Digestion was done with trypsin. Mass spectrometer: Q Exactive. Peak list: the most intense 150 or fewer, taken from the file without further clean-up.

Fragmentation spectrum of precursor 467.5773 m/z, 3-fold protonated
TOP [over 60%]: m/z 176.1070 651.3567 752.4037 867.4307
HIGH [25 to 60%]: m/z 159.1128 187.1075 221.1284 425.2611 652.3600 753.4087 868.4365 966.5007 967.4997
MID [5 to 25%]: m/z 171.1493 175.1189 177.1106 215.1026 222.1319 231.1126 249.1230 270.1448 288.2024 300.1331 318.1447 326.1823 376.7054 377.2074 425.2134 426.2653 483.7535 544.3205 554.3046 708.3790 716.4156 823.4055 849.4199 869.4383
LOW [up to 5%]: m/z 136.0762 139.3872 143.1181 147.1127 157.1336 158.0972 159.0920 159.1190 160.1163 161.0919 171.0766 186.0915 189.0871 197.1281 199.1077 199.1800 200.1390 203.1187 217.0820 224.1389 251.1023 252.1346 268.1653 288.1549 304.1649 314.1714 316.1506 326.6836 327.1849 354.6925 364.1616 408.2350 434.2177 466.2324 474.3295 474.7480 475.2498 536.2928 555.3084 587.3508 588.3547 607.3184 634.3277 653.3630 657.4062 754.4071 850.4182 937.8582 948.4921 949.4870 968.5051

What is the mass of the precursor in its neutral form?
Subtract 1.00728 from the m/z and multiply the result by 3: 1399.710 Da.

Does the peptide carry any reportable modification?
No, none to report.

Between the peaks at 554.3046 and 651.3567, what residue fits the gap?
Difference 97.0521, in line with proline (P) (residue mass 97.0528).

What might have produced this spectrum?
FTSVVDTPEHLR
Estimated probability: 99%

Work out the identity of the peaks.
SV-CO internal 159.1128
SV-CO internal isotope 160.1163
TS-CO internal 161.0919
TS-H2O internal 171.0766
y1 175.1189
SV internal 187.1075
TS internal 189.0871
TP internal 199.1077
VD internal 215.1026
DT internal 217.0820
a2 221.1284
a2 isotope 222.1319
b2-H2O 231.1126
b2 249.1230
TSV-H2O internal 270.1448
TSV internal 288.1549
y2 288.2024
VVD internal 314.1714
VDT internal 316.1506
b3-H2O 318.1447
y5++ 326.1823
y5++ isotope 326.6836
y5++ 2nd isotope 327.1849
PEH internal 364.1616
y6++ 376.7054
y6++ isotope 377.2074
y3-NH3 408.2350
y7-H2O++ 425.2134
y3 425.2611
y3 isotope 426.2653
y7++ 434.2177
y8-H2O++ 474.7480
y8++ 483.7535
y4-H2O 536.2928
y4 554.3046
y4 isotope 555.3084
y5-NH3 634.3277
y5 651.3567
y5 isotope 652.3600
y5 2nd isotope 653.3630
y6 752.4037
y6 isotope 753.4087
y6 2nd isotope 754.4071
y7-H2O 849.4199
y7-H2O isotope 850.4182
y7 867.4307
y7 isotope 868.4365
y7 2nd isotope 869.4383
y8-H2O 948.4921
y8-H2O isotope 949.4870
y8 966.5007
y8 isotope 967.4997
y8 2nd isotope 968.5051

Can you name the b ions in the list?
b2.

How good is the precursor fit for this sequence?
Error in ppm: +0.4 (calculated m/z 467.5771).

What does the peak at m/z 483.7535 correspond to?
Peak at m/z 483.7535, assigned y8++: the last 8 residues (VDTPEHLR), charge 2+.

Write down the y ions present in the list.
y1, y2, y3, y4, y5, y6, y7 and y8.